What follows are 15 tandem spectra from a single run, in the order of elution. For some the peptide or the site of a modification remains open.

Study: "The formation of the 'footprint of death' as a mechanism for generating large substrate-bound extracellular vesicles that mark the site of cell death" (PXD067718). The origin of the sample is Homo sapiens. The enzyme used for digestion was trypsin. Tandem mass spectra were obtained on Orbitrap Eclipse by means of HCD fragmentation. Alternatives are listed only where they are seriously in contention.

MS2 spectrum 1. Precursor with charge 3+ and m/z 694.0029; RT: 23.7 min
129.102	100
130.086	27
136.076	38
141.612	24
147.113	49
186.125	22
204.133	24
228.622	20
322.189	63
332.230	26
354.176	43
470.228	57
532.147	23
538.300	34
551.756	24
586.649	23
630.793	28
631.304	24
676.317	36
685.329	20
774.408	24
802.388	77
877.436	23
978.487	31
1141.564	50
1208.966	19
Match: RGQ[Deamidated]TC[Carbamidomethyl]VVHYTGMLEDGKK (85%) or something else (15%)
Mass error: -0.4 ppm; From protein: Peptidyl-prolyl cis-trans isomerase FKBP1A (FKBP1A, P62942); Order taken from the database: R1-V7, M12-D15, G16-K17
Identified fragments: 147.113 = y1; 332.230 = y3; 877.436 = y8; 978.487 = y9; 1141.564 = y10; 802.388 = b7; 470.228 = b8++; 551.756 = b9++; 630.793 = b11++; 129.102 = y1-H2O; 130.086 = y1-NH3; 631.304 = y11-NH3++; 186.125 = GK internal; 136.076 = immonium Y

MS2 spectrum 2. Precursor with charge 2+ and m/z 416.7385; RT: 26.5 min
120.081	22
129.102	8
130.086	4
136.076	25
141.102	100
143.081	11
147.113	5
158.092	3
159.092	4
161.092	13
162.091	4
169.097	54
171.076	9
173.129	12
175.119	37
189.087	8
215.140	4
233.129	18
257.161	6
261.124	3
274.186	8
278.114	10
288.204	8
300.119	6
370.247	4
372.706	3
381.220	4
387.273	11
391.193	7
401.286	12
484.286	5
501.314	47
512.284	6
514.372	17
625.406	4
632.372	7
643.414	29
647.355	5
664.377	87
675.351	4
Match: [Delta:H(2)C(2)]-AAYNLVR (85%) or something else (15%)
Mass error: +2.6 ppm; From protein: Coactosin-like protein (COTL1, Q14019); Order taken from the database: A1-A2
Identified fragments: 175.119 = y1; 274.186 = y2; 387.273 = y3; 501.314 = y4; 664.377 = y5; 169.097 = b2; 158.092 = y1-NH3; 257.161 = y2-NH3; 370.247 = y3-NH3; 484.286 = y4-NH3; 647.355 = y5-NH3; 141.102 = a2; 278.114 = YN internal; 136.076 = immonium Y

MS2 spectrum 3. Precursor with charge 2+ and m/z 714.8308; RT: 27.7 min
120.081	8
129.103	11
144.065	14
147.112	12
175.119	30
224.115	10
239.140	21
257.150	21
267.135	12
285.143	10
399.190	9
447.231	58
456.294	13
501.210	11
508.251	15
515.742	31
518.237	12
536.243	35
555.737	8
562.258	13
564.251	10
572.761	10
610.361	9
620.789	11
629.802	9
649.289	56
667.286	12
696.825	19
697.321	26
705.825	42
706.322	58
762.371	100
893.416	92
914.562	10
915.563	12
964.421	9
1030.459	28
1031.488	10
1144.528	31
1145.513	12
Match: [Acetyl]-ELNHMLSDTGNR (70%) or something else (30%)
Identified fragments: 175.119 = y1; 447.231 = y4; 562.258 = y5; 649.289 = y6; 762.371 = y7; 893.416 = y8; 1030.459 = y9; 515.742 = y9++; 1144.528 = y10; 572.761 = y10++; 285.143 = b2; 399.190 = b3; 536.243 = b4; 667.286 = b5; 564.251 = y10-NH3++; 620.789 = y11-NH3++; 267.135 = b2-H2O; 518.237 = b4-H2O; 964.421 = b8-H2O; 144.065 = a1; 257.150 = a2; 508.251 = a4; 705.825 = precursor-H2O++; 706.322 = precursor-NH3++

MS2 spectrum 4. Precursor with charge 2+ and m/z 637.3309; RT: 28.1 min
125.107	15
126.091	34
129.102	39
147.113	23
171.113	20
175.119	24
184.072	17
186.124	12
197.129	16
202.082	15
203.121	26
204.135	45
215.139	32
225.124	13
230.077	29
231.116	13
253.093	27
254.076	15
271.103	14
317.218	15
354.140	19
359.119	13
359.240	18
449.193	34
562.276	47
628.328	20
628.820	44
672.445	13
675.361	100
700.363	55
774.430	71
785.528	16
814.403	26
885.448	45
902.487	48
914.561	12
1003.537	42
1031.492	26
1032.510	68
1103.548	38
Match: [Acetyl]-KAFANPEDALR (85%) or something else (15%)
Mass error: +0.8 ppm; From protein: Prostaglandin E synthase (PTGES, O14684); Order taken from the database: P6-D8, A9-L10
Identified fragments: 175.119 = y1; 359.240 = y3; 700.363 = y6; 814.403 = y7; 885.448 = y8; 1032.510 = y9; 1103.548 = y10; 171.113 = b1; 225.124 = b2-NH3; 628.328 = precursor-H2O++; 628.820 = precursor-NH3++

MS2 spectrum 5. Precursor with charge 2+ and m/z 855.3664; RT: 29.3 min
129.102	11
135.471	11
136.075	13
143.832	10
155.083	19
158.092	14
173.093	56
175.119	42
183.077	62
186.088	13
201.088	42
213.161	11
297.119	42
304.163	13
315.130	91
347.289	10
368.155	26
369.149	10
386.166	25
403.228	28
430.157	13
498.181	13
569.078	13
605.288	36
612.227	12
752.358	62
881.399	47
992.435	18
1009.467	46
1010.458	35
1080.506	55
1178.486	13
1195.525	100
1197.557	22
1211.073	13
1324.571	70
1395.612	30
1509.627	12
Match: [Acetyl]-SANAEDAQEFSDVER (80%) or something else (20%)
Identified fragments: 175.119 = y1; 304.163 = y2; 403.228 = y3; 605.288 = y5; 752.358 = y6; 881.399 = y7; 1009.467 = y8; 1080.506 = y9; 1195.525 = y10; 1324.571 = y11; 1395.612 = y12; 1509.627 = y13; 201.088 = b2; 315.130 = b3; 386.166 = b4; 158.092 = y1-NH3; 992.435 = y8-NH3; 1178.486 = y10-NH3; 183.077 = b2-H2O; 297.119 = b3-H2O; 368.155 = b4-H2O; 498.181 = b5-NH3; 612.227 = b6-H2O; 173.093 = a2; 186.088 = AN internal; 430.157 = NAED internal

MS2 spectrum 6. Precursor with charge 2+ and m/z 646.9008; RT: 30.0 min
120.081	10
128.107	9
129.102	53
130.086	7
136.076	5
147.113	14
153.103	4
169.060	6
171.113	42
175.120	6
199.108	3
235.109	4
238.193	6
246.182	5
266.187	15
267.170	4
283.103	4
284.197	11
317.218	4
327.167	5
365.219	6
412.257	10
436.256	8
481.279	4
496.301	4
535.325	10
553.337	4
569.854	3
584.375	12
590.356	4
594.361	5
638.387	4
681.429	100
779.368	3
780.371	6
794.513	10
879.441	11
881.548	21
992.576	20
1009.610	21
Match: [Acetyl]-LKQSLPPGLAVK (70%) or LK[Acetyl]QSLPPGLAVK (15%)
Positional isomers that this scan does not fully resolve.
From protein: Large ribosomal subunit protein eL38 (RPL38, P63173)
Identified fragments (top candidate): 147.113 = y1; 246.182 = y2; 317.218 = y3; 584.375 = y6; 681.429 = y7; 794.513 = y8; 881.548 = y9; 1009.610 = y10; 284.197 = b2; 412.257 = b3; 129.102 = y1-H2O; 130.086 = y1-NH3; 992.576 = y10-NH3; 496.301 = y10-H2O++; 266.187 = b2-H2O; 267.170 = b2-NH3; 481.279 = b4-H2O; 594.361 = b5-H2O; 128.107 = a1; 638.387 = precursor-NH3++; 171.113 = GL internal; 365.219 = LPPG internal; 436.256 = PPGLA internal; 535.325 = PPGLAV internal

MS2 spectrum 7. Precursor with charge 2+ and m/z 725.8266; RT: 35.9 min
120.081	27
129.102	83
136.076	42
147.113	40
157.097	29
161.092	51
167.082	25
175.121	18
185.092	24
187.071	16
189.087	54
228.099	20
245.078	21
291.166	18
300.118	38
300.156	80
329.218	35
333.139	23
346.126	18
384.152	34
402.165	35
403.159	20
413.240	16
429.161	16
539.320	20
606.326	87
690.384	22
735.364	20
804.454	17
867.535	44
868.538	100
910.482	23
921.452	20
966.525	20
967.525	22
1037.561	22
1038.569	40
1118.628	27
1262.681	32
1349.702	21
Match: [Acetyl]-AADETWEPFASGK (85%) or something else (15%)
Mass error: -1.8 ppm; From protein: Transthyretin (TTR, O46375); Order taken from the database: A1-A2, P8-A10, S11-G12
Identified fragments: 147.113 = y1; 291.166 = y3; 606.326 = y6; 735.364 = y7; 921.452 = y8; 185.092 = b2; 300.118 = b3; 429.161 = b4; 129.102 = y1-H2O; 167.082 = b2-H2O; 157.097 = a2; 346.126 = DET internal; 120.081 = immonium F

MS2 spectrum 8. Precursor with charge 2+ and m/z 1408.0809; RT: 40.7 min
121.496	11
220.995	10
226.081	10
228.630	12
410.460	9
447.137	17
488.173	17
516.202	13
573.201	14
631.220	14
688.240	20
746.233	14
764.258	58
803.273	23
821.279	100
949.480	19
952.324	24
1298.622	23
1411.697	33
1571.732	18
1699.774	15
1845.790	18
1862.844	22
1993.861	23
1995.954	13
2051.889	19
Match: ENQVVELHYDAIC[Carbamidomethyl]QYMGPSDTDDD picked at isotope +1 (90%)
From protein: G-patch domain and KOW motifs-containing protein (GPKOW, Q92917); Order taken from the database: E1-H8, Y9-A11, P18-D24
Identified fragments: 764.258 = y7; 821.279 = y8; 952.324 = y9; 949.480 = b8; 1298.622 = b11; 1411.697 = b12; 1571.732 = b13; 1699.774 = b14; 1862.844 = b15; 1993.861 = b16; 447.137 = y4-H2O; 746.233 = y7-H2O; 803.273 = y8-H2O; 226.081 = b2-H2O; 1845.790 = b15-NH3; 631.220 = PSDTDD internal

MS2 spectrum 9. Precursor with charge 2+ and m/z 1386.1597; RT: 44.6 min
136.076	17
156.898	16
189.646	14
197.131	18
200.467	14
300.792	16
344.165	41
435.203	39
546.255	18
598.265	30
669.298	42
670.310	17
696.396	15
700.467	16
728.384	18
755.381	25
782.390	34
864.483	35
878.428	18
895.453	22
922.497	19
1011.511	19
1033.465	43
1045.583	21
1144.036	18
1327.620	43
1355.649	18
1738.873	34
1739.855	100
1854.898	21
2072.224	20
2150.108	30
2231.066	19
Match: PVM[Oxidation]SGPGLYDPTTIMNADILAYC[Carbamidomethyl]QK (90%)
Mass error: +1.2 ppm; From protein: Protein cornichon homolog 1 (CNIH1, O95406); Order taken from the database: P1-V2, S4-L8, Y9-D10, P11-D18, C23-K25
Identified fragments: 435.203 = y3; 598.265 = y4; 669.298 = y5; 782.390 = y6; 895.453 = y7; 1738.873 = y15; 197.131 = b2; 344.165 = b3; 755.381 = b8; 1033.465 = b10; 878.428 = y7-NH3; 546.255 = PGLYD internal; 136.076 = immonium Y

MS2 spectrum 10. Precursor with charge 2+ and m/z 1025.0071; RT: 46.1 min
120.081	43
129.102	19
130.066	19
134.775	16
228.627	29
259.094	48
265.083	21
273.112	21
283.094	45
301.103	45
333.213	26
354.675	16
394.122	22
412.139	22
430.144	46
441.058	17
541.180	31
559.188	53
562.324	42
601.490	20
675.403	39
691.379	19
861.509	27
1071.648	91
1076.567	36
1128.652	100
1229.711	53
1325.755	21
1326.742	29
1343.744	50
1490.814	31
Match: [Acetyl]-EEEEFNTGPLSVLTQSVK (75%) or something else (25%)
Identified fragments: 333.213 = y3; 562.324 = y5; 675.403 = y6; 861.509 = y8; 1071.648 = y10; 1128.652 = y11; 1229.711 = y12; 1343.744 = y13; 1490.814 = y14; 301.103 = b2; 430.144 = b3; 559.188 = b4; 129.102 = y1-H2O; 1325.755 = y13-H2O; 1326.742 = y13-NH3; 283.094 = b2-H2O; 412.139 = b3-H2O; 541.180 = b4-H2O; 273.112 = a2; 259.094 = EE internal; 120.081 = immonium F

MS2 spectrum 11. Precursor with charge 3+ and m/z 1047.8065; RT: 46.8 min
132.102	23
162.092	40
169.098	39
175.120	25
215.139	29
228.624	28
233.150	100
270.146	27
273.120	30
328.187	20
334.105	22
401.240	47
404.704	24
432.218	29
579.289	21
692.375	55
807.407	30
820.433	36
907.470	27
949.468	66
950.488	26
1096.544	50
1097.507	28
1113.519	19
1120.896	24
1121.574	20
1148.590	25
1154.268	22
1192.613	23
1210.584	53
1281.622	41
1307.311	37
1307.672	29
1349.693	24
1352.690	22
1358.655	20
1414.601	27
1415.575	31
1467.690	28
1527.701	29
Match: [Acetyl]-FTLDC[Carbamidomethyl]THPVEDGIM[Oxidation]DAANFEQFLQER (35%) or something else (65%)
Identified fragments: 175.120 = y1; 432.218 = y3; 692.375 = y5; 820.433 = y6; 949.468 = y7; 1096.544 = y8; 1210.584 = y9; 1281.622 = y10; 1467.690 = y12; 1113.519 = b9; 1414.601 = b12; 1527.701 = b13; 273.120 = b2-H2O; 162.092 = a1; 215.139 = TL internal; 334.105 = M[Oxidation]DA internal

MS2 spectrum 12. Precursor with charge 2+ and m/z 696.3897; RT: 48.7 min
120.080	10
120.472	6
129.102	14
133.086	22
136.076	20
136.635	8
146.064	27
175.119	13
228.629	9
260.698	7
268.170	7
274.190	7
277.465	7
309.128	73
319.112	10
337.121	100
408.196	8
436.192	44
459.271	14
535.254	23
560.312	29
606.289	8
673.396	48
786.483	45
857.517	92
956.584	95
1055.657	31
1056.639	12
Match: [Acetyl]-MYVVAIITGQVR (85%) or something else (15%)
Mass error: +0.4 ppm; From protein: Prostaglandin E synthase (PTGES, O14684); Order taken from the database: M1-Y2, G9-Q10
Identified fragments: 175.119 = y1; 274.190 = y2; 459.271 = y4; 560.312 = y5; 673.396 = y6; 786.483 = y7; 857.517 = y8; 956.584 = y9; 1055.657 = y10; 337.121 = b2; 436.192 = b3; 535.254 = b4; 606.289 = b5; 319.112 = b2-H2O; 146.064 = a1; 309.128 = a2; 408.196 = a3; 136.076 = immonium Y

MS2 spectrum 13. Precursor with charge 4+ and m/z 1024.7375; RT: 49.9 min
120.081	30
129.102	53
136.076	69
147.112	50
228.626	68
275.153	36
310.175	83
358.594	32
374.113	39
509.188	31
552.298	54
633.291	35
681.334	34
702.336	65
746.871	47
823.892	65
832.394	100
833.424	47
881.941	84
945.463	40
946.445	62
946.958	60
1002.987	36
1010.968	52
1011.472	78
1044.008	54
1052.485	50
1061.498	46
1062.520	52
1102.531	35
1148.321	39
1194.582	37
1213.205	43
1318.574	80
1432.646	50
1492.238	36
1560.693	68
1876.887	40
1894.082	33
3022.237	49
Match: not identified

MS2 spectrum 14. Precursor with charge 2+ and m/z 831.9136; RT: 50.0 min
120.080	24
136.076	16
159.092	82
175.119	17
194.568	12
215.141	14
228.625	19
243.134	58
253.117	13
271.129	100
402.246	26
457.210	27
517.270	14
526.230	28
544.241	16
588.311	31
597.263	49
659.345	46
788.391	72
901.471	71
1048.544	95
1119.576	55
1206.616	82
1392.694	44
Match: [Acetyl]-VEWSAFLEAADNLR (85%) or something else (15%)
Mass error: +4.6 ppm; From protein: Multifunctional methyltransferase subunit TRM112-like protein (TRMT112, Q9UI30); Order taken from the database: V1-E2, N12-L13
Identified fragments: 175.119 = y1; 402.246 = y3; 517.270 = y4; 588.311 = y5; 659.345 = y6; 788.391 = y7; 901.471 = y8; 1048.544 = y9; 1119.576 = y10; 1206.616 = y11; 1392.694 = y12; 271.129 = b2; 457.210 = b3; 544.241 = b4; 253.117 = b2-H2O; 526.230 = b4-H2O; 597.263 = b5-H2O; 243.134 = a2; 120.080 = immonium F; 159.092 = immonium W

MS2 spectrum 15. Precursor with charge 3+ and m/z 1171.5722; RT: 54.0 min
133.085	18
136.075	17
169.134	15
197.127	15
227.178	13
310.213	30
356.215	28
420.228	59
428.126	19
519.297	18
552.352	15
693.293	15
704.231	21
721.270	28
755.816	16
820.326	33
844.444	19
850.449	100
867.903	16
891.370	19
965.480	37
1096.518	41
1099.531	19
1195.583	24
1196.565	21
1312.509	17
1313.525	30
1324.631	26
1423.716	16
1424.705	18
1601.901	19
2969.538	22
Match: [Acetyl]-QC[Carbamidomethyl]DQFVAEYEPVLIEILVEVMDPSFVC[Carbamidomethyl]LK (35%) or something else (65%)
Identified fragments: 420.228 = y3; 519.297 = y4; 850.449 = y7; 965.480 = y8; 1096.518 = y9; 1195.583 = y10; 1324.631 = y11; 1423.716 = y12; 721.270 = b5; 820.326 = b6; 891.370 = b7; 1312.509 = b10; 428.126 = b3-H2O; 704.231 = b5-NH3; 169.134 = PV-CO internal; 197.127 = PV internal; 227.178 = LI internal; 310.213 = PVL internal; 136.075 = immonium Y